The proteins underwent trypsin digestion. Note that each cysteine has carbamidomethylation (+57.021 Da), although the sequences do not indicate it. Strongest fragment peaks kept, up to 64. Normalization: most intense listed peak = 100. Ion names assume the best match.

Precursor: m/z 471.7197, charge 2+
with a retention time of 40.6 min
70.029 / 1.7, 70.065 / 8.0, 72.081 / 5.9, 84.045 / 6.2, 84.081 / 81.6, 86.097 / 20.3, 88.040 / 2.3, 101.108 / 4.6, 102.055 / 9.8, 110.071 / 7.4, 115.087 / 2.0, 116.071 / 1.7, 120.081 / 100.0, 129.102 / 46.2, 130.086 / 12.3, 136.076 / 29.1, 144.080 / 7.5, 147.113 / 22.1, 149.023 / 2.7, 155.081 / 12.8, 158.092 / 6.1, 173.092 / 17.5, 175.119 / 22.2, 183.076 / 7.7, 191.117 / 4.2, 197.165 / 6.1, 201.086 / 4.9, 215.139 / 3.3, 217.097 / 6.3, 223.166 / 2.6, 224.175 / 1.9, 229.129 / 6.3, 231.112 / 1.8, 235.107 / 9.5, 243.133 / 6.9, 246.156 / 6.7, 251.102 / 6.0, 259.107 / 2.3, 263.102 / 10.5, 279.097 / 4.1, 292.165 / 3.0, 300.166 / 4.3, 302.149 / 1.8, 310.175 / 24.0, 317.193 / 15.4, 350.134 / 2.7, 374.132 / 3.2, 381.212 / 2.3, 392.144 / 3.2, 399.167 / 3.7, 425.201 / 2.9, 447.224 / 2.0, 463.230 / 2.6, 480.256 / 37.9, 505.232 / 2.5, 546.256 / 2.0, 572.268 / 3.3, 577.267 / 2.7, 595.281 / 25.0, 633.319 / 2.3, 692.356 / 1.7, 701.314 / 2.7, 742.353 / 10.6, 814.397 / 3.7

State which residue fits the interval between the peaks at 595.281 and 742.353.
Peak-to-peak difference 147.072; matches phenylalanine (F), residue mass 147.068.

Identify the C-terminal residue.
Arginine [R].

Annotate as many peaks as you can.
175.12 y1, 246.16 y2, 317.19 y3, 480.26 y4, 595.28 y5, 742.35 y6, 201.09 b2, 158.09 y1-NH3, 229.13 y2-NH3, 300.17 y3-NH3, 463.23 y4-NH3, 577.27 y5-H2O, 183.08 b2-H2O, 102.06 a1, 173.09 a2, 235.11 internal YA, 251.10 internal DY-CO, 263.10 internal FD, 279.10 internal DY, 350.13 internal DYA, 84.05 immonium E-H2O, 88.04 immonium D, 120.08 immonium F, 136.08 immonium Y

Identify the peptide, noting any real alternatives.
1. EAFDYAAR 0.99
Apparently also in the isolation window: KLEFDYK (2+), giving 147.11 y1, 310.18 y2, 425.20 y3, 572.27 y4, 633.32 b5, 701.31 y5, 814.40 y6